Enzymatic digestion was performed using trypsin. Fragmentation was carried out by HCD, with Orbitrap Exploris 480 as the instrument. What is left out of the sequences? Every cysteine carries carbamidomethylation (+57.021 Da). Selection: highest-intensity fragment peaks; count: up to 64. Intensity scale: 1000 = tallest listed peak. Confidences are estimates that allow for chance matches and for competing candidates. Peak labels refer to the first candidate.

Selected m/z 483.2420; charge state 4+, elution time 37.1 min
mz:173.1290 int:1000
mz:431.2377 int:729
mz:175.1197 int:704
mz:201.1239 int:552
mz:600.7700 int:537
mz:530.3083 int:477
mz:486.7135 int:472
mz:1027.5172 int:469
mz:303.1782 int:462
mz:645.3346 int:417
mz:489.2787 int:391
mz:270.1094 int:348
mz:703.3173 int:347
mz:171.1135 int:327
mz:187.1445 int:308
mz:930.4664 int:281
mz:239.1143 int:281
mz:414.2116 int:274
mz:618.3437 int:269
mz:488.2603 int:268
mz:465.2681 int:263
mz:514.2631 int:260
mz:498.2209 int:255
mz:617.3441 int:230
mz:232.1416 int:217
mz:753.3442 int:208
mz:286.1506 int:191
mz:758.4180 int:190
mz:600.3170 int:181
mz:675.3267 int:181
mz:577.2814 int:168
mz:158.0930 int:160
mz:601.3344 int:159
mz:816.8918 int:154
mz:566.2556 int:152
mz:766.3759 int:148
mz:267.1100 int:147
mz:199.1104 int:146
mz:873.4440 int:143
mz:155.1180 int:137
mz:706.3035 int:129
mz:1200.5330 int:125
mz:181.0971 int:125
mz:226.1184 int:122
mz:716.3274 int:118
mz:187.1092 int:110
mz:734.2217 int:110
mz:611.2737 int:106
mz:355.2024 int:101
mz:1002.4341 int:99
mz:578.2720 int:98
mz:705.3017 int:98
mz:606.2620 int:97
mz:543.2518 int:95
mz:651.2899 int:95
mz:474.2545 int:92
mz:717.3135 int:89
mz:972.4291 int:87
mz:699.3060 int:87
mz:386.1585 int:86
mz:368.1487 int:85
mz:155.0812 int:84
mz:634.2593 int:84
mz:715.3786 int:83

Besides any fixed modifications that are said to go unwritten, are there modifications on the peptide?
The answer is no.

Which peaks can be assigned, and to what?
155.0812 internal PG
158.0930 y1-NH3+
171.1135 internal TP-CO
173.1290 a2+
175.1197 y1+
181.0971 internal TP-H2O
199.1104 internal TP
201.1239 b2+
239.1143 internal TH
267.1100 internal HE
270.1094 internal PGD
286.1506 y2-NH3+
303.1782 y2+
414.2116 y3-NH3+
431.2377 y3+
498.2209 internal PGDID
514.2631 y9++
530.3083 y4+
566.2556 internal PTTHE
577.2814 y15+++
645.3346 y5+
703.3173 internal PTTHEH
758.4180 y6+
766.3759 b7+
816.8918 y14++
873.4440 y7+
930.4664 y8+
1027.5172 y9+

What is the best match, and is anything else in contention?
{"VTPTTHEHPGDIDVQQR": "99%"}